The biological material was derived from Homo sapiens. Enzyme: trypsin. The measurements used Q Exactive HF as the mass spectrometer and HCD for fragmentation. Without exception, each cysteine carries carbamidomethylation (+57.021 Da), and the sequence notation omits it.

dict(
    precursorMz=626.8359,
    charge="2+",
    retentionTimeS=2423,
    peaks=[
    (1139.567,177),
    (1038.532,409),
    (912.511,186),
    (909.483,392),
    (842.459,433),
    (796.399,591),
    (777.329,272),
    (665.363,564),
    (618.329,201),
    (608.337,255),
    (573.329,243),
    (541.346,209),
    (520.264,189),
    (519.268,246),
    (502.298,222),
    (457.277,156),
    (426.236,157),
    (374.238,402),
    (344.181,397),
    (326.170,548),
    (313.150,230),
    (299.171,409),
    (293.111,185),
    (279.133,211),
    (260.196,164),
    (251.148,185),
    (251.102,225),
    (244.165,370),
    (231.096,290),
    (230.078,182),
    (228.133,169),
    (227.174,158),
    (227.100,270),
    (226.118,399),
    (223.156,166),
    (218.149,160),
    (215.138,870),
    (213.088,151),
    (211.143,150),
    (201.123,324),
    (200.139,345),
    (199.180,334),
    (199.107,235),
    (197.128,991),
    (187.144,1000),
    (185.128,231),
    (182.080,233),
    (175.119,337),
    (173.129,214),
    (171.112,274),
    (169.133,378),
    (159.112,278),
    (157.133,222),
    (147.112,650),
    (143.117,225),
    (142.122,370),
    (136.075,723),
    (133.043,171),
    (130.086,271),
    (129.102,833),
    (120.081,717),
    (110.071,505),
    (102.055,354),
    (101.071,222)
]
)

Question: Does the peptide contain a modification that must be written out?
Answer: None.

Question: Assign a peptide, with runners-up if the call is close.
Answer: {"LTELMYQNLK": "99%"}

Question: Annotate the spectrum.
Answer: a2 at 187.144, b2-H2O at 197.128, b2 at 215.138, y1-H2O at 129.102, immonium Y at 136.075, y1 at 147.112, y6 at 796.399, y5 at 665.363, b3-H2O at 326.170, y8 at 1038.532, y3 at 374.238, b3 at 344.181, y7 at 909.483, immonium E at 102.055, y1-NH3 at 130.086, y4 at 502.298, immonium Q at 101.071, y9 at 1139.567, y2 at 260.196

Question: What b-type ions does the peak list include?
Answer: b2 and b3.

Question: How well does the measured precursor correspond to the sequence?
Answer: Calc. m/z 626.8339, error +3.1 ppm.

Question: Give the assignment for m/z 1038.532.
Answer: That's y8 at m/z 1038.532, in other words the last 8 residues (ELMYQNLK), charge 1+.

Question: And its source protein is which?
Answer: Isoleucine--tRNA ligase, cytoplasmic (IARS1, P41252), residues 776 to 785.